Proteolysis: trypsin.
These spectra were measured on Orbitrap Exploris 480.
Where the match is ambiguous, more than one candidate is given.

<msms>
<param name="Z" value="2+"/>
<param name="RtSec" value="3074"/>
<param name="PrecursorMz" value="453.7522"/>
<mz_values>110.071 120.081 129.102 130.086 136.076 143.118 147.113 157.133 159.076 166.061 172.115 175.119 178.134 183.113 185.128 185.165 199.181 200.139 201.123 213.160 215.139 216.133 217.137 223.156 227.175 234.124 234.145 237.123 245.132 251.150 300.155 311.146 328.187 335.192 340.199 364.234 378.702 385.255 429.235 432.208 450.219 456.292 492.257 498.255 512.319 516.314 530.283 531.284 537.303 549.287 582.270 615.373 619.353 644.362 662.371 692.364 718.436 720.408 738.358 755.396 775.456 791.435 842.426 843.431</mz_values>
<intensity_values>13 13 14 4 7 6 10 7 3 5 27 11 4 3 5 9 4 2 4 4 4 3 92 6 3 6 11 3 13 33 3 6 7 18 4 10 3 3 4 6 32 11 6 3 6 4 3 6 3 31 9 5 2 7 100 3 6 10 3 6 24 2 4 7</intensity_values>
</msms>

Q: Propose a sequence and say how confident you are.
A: MILVDTSK [0.99]

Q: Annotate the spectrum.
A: 129.10 is y1-H2O | 130.09 is y1-NH3 | 147.11 is y1 | 185.17 is int. LV-CO | 199.18 is int. IL-CO | 213.16 is int. LV | 216.13 is y2-H2O | 217.14 is a2 | 227.18 is int. IL | 234.15 is y2 | 245.13 is b2 | 328.19 is int. LVD | 335.19 is y3 | 429.24 is int. LVDT | 432.21 is y4-H2O | 450.22 is y4 | 549.29 is y5 | 644.36 is y6-H2O | 662.37 is y6 | 775.46 is y7

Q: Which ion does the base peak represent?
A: m/z 662.371 is due to y6, that is, the last 6 residues (LVDTSK), charge 1+.

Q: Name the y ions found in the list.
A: y1, y2, y3, y4, y5, y6 and y7.

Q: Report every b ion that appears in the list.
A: b2.